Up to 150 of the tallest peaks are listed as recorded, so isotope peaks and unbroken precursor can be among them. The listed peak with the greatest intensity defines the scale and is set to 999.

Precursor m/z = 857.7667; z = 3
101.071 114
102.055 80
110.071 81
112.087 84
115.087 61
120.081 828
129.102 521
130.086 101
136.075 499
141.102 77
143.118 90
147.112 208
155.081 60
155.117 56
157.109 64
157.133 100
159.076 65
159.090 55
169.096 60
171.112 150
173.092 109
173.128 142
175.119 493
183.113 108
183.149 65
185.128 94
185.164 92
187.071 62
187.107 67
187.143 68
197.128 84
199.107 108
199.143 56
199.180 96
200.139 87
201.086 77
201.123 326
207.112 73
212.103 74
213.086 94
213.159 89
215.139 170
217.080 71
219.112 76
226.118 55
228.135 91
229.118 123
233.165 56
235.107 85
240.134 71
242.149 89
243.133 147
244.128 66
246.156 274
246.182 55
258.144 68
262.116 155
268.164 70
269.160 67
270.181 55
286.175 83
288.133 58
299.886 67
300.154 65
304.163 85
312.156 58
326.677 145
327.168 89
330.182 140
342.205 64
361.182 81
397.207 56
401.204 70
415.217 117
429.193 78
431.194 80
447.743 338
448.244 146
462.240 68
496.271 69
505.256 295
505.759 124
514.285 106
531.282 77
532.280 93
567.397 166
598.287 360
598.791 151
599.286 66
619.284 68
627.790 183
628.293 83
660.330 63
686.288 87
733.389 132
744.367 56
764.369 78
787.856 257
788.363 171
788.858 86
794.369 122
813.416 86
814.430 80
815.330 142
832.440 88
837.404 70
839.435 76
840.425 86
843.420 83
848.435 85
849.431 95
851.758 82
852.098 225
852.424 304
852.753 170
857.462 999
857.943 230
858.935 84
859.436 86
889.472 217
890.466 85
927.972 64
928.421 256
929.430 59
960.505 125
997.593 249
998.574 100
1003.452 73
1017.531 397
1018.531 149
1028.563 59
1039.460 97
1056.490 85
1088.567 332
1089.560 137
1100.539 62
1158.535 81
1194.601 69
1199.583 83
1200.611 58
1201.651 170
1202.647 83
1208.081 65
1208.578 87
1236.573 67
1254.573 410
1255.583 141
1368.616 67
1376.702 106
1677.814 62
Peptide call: RVVVLPFADYTDADDIESAYRR (confidence 0.90)
Calculated monoisotopic mass: 2570.2765 Da
Cleavages seen: 7 of 21
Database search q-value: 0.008
Observed mass: 2570.278 Da
What each peak is: immonium E = 102.055, immonium R-NH3 = 112.087, b2-NH3^2 = 120.081, immonium Y = 136.075, y1-H2O = 157.109, y1 = 175.119, y5^2 = 326.677, internal-IESA = 401.204, internal-PFAD = 431.194, y7^2 = 447.743, y7^2 M+1 = 448.244, y8^2 = 505.256, y8^2 M+1 = 505.759, b5 = 567.397, y10^2 = 598.287, y10^2 M+1 = 598.791, y6-NH3 = 764.369, y13^2 = 787.856, y13^2 M+1 = 788.363, y13^2 M+2 = 788.858, precursor-H2O^3 = 851.758, precursor-H2O^3 M+1 = 852.098, y21-NH3^2 = 1199.583, b15 = 1677.814

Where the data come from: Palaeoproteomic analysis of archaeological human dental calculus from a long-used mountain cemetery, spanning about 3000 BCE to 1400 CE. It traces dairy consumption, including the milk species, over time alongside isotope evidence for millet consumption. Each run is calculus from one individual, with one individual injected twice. Sample details: organism: Homo sapiens; material: dental calculus; extract: EDTA demineralization, FASP tryptic digest. Digestion enzyme: trypsin. The instrument in this experiment was Q Exactive HF.